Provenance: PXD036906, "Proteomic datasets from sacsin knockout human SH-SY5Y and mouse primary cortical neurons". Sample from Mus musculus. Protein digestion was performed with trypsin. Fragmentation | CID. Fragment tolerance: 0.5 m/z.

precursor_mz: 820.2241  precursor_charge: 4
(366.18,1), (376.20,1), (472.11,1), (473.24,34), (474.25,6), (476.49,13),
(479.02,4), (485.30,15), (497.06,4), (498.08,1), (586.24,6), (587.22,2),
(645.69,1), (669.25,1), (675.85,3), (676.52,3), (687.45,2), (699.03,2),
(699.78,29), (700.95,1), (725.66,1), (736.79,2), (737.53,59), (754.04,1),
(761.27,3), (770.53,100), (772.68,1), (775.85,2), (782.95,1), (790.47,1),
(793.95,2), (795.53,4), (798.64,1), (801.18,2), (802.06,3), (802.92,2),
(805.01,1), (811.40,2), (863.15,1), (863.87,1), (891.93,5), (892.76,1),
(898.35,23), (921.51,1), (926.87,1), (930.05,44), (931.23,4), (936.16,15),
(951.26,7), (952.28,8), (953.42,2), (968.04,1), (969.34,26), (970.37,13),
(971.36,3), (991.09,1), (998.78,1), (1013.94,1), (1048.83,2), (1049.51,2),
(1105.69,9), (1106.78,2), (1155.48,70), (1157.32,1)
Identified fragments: b19^2+ (1155.48), y2 (473.24), y7 (969.34), y7^2+ (485.30), y7 iso1 (970.37), b18^2+ (1105.69), y7-17 (952.28), y2 iso1 (474.25), y3 (586.24), b13^2+ (795.53), y7-17 iso1 (953.42), y3 iso1 (587.22)
Interpretation: (tmt)-VLQAIDSIHQVGVYC(cam)LALVPANTLPK(tmt) (90%)
Molecular formula: C144[13C]8H251N35[15N]2O40S; Theoretical neutral mass: 3276.8674 Da; Precursor mass error: -0.0 ppm; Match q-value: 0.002; Neutral mass: 3276.867 Da